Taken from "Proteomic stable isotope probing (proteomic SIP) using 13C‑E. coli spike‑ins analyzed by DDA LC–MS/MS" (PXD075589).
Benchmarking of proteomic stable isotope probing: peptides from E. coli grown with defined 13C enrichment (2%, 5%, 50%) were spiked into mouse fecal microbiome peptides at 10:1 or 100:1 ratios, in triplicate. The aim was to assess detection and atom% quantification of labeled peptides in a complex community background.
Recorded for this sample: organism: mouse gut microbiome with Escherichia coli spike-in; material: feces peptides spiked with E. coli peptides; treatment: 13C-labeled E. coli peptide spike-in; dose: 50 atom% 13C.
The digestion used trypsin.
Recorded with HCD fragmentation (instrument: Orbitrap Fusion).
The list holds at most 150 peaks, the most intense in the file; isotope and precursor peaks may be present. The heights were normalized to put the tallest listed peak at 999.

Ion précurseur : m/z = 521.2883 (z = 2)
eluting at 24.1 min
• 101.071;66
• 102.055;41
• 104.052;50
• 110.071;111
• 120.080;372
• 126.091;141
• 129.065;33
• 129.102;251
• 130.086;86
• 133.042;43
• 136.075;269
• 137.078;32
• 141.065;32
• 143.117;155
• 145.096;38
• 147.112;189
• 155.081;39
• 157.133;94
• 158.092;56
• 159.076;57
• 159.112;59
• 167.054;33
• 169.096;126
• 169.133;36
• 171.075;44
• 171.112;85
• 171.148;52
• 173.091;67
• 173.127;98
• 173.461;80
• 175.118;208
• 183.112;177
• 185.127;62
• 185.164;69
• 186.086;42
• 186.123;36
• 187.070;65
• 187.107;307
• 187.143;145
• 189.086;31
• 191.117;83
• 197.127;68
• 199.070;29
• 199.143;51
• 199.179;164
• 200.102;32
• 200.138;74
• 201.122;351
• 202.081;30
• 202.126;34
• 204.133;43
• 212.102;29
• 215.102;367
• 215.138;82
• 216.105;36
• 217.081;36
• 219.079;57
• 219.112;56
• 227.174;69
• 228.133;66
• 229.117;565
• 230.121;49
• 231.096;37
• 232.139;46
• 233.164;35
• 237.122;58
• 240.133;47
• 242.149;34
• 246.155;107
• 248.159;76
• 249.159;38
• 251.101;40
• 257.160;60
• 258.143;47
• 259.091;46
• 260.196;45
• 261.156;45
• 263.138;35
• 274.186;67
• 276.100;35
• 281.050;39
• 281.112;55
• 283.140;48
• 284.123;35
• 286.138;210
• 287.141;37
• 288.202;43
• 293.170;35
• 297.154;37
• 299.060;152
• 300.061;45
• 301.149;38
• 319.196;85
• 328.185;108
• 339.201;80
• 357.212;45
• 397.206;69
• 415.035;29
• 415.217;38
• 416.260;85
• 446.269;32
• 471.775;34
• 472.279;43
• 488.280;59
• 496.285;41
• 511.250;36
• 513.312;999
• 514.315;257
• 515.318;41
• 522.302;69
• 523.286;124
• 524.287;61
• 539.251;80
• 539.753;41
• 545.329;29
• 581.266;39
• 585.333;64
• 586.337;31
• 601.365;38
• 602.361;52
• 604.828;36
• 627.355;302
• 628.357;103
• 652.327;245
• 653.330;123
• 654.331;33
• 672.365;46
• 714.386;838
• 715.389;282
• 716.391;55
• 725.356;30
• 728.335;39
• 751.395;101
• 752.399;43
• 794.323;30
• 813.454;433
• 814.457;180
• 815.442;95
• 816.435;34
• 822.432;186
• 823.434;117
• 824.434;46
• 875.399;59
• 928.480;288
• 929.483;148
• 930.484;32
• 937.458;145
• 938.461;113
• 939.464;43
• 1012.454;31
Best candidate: LDVSNPGIAR (prob. 99%)
Mods: none | Molecular formula: C44H76N14O15 | Calculated monoisotopic mass: 1040.5615 Da | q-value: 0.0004
Peak annotations: 158.092: y1-NH3, 175.118: y1, 201.122: a2, 202.126: a2 13C, 229.117: b2, 230.121: b2 13C, 242.149: internal GIA, 246.155: y2, 257.160: y5²⁺, 283.140: internal VSN-H2O, 301.149: internal VSN, 328.185: b3, 339.201: internal PGIA, 397.206: b4-H2O, 415.217: b4, 416.260: y4, 496.285: y5-NH3, 511.250: b5-H2O, 513.312: y5, 514.315: y5 13C, 515.318: y5 13C2, 627.355: y6, 628.357: y6 13C, 714.386: y7, 715.389: y7 13C, 716.391: y7 13C2, 813.454: y8, 814.457: y8 13C, 928.480: y9, 929.483: y9 13C, 930.484: y9 13C2